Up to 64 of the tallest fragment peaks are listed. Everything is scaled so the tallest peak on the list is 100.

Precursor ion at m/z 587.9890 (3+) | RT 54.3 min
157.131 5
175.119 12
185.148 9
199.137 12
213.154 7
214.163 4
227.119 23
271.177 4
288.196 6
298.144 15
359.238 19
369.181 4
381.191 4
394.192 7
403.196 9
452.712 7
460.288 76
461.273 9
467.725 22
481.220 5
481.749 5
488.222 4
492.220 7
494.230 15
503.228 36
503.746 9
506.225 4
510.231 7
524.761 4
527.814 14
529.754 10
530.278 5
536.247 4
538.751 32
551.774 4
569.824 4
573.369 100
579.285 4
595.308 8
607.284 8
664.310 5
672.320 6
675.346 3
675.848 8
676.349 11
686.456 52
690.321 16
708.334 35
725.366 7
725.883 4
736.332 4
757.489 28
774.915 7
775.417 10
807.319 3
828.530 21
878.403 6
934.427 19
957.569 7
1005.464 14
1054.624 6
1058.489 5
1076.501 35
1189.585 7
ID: TPHAEATPEAALITALR (99%)
Monoisotopic mass: 1760.9421 Da
Precursor error: +1.7 ppm
Intensity explained: 65%
Backbone bonds with an ion: 11 of 16
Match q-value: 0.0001
From protein: Uncharacterized protein (TGME49_245560, S8G005)
Location: 2119-2135
Fragment ions:
  175.119 y(1)
  359.238 y(3)
  460.288 y(4)
  573.369 y(5)
  686.456 y(6)
  757.489 y(7)
  828.530 y(8)
  957.569 y(9)
  1054.624 y(10)
  527.814 y(10)^2+
  536.247 b(5)
  607.284 b(6)
  708.334 b(7)
  403.196 b(8)^2+
  934.427 b(9)
  1005.464 b(10)
  1076.501 b(11)
  538.751 b(11)^2+
  1189.585 b(12)
  271.177 y(2)-17
  569.824 y(11)-17^2+
  690.321 b(7)-18
  394.192 b(8)-18^2+
  494.230 b(10)-18^2+
  1058.489 b(11)-18
  529.754 b(11)-18^2+
  579.285 a(6)

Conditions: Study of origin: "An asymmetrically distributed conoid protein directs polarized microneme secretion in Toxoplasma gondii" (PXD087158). The sample was prepared from Toxoplasma gondii ME49. Protease: trypsin.